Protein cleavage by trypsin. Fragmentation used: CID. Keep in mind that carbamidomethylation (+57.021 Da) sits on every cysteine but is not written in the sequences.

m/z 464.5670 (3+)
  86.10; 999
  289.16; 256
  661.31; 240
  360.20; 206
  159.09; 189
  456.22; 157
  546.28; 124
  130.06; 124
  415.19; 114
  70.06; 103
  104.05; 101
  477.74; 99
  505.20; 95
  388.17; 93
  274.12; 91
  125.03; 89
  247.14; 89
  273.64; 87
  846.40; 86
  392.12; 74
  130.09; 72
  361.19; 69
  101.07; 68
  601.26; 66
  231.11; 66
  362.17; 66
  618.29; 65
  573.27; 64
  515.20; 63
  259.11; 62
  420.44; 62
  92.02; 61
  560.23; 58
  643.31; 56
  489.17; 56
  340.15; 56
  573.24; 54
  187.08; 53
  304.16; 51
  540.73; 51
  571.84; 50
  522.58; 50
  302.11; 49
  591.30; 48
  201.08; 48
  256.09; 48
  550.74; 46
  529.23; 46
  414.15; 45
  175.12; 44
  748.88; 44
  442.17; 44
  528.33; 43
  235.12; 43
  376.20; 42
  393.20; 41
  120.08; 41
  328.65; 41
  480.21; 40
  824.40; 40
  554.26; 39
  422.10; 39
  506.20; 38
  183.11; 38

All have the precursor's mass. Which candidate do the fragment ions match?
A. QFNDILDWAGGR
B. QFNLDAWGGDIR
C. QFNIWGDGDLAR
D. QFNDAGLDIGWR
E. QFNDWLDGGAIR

A, peptide QFNDILDWAGGR.

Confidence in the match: 0.90
Fragment ions: 86.10: imm(L/I), 101.07: a1, 120.08: imm(F), 159.09: imm(W), 175.12: y1, 259.11: b2-NH3, 273.64: y5++, 289.16: y3, 302.11: internal DW, 360.20: y4, 505.20: b4, 546.28: y5, 601.26: b5-NH3, 618.29: b5, 643.31: y6-H2O, 661.31: y6, 846.40: b7